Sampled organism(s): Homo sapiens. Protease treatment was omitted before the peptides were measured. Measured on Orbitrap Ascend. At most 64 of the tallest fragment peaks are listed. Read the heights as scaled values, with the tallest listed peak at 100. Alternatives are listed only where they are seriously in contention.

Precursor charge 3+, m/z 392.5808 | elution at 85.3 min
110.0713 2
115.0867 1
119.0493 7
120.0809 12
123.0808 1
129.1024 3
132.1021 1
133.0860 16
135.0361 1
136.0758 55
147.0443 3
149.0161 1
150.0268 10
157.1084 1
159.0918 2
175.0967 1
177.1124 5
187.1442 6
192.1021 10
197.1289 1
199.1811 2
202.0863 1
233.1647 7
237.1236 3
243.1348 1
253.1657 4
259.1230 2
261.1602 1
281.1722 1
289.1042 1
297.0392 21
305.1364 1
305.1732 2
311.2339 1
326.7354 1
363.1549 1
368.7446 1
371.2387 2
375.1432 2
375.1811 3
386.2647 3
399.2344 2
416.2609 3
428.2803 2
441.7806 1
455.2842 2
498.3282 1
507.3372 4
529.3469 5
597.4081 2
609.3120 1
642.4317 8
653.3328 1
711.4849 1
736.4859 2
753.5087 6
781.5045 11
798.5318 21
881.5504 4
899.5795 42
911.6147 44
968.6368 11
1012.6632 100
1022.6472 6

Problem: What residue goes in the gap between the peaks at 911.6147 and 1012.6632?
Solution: The distance between the peaks is 101.0485, which fits the residue mass of threonine (T), 101.0477.

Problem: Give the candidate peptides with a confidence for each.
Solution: YTLRILRQL
Confidence in the match: 0.99

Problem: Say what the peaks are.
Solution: 132.1021 y1, 416.2609 y3, 529.3469 y4, 642.4317 y5, 798.5318 y6, 911.6147 y7, 1012.6632 y8, 243.1348 y2-NH3, 399.2344 y3-NH3, 781.5045 y6-NH3, 237.1236 a2, 371.2387 TLR internal, 136.0758 imm Y

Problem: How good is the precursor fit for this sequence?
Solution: A theoretical m/z of 392.5802 puts the error at +1.7 ppm.

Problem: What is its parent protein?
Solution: SLAM family member 6 (SLAMF6, Q96DU3), residues 122 to 130.

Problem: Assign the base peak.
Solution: The peak at m/z 1012.6632 is y8: the last 8 residues (TLRILRQL), charge 1+.

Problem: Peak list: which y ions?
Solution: y1, y3, y4, y5, y6, y7 and y8.